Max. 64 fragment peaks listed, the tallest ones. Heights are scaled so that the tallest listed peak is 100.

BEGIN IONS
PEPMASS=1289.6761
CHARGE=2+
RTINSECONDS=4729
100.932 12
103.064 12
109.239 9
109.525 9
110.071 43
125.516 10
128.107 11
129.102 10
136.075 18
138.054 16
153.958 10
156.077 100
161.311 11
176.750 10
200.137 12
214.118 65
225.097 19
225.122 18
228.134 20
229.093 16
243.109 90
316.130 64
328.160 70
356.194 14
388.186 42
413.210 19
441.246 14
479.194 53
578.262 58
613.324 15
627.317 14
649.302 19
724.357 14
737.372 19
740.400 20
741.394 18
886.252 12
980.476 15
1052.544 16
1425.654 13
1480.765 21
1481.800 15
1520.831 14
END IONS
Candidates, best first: {"VNNIETGWALGATFHLLQSLGISH": "fairly high"}
Molecular formula: C117H180N32O34
Precursor error: +1.4 ppm
Bond coverage: 10 of 23
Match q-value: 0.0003
Measured neutral mass: 2577.338 Da
Residues whose order the peaks leave open: V1-N2, E5-L10, G11-L17, S19-L20
Assigned peaks: 110.071 [H immonium]; 156.077 [y1]; 200.137 [int. NI-CO]; 214.118 [b2]; 225.097 [y2-H2O]; 228.134 [int. NI]; 229.093 [int. NN]; 243.109 [y2]; 328.160 [b3]; 356.194 [y3]; 413.210 [y4]; 441.246 [b4]; 613.324 [y6]; 724.357 [y7-NH3]; 741.394 [y7]; 1480.765 [y14]

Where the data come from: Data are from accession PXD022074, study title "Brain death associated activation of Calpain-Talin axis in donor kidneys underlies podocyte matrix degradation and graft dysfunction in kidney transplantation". Sample source (organism): Homo sapiens. Sample conditions: run type: fraction series; material: kidney cortex biopsy, pooled; fraction: gel slice 14. The protein sample was treated with trypsin for digestion. Instrument = Q Exactive HF.